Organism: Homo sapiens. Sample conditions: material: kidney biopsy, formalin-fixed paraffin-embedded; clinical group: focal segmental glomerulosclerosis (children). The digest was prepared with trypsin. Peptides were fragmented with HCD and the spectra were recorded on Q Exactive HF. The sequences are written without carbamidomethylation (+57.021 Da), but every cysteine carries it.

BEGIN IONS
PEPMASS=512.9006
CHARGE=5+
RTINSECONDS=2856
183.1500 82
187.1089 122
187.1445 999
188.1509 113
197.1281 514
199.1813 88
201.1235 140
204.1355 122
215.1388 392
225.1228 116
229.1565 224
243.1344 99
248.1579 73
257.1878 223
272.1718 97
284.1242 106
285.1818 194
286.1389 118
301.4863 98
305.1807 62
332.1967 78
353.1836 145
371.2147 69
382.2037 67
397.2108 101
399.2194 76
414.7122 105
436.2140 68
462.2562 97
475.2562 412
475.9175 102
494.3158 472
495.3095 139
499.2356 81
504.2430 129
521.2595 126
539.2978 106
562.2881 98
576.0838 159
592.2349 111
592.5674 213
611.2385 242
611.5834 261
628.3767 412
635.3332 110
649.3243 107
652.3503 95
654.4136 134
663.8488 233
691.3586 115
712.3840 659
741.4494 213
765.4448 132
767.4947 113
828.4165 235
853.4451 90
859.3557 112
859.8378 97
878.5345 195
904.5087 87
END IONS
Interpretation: EIQTAVRLLLPGELAKHAVSEGTK [90%]
Modifications: none | Formula: C113H194N32O35 | Calculated mass: 2559.4384 Da | Precursor mass error: +11.0 ppm | Share of listed intensity explained: 28% | Bonds covered: 9 of 23 | Residues whose order the peaks leave open: E1-I2, Q3-L10, E13-K16, A18-V19, S20-E21, T23-K24
Identified fragments:
m/z 248.1579: y2
m/z 305.1807: y3
m/z 521.2595: y5
m/z 691.3586: y7
m/z 828.4165: y8
m/z 414.7122: y8^2+
m/z 635.3332: y12^2+
m/z 663.8488: y13^2+
m/z 712.3840: y14^2+
m/z 475.2562: y14^3+
m/z 243.1344: b2
m/z 225.1228: b2-H2O
m/z 353.1836: b3-H2O
m/z 215.1388: a2
m/z 284.1242: int. PGE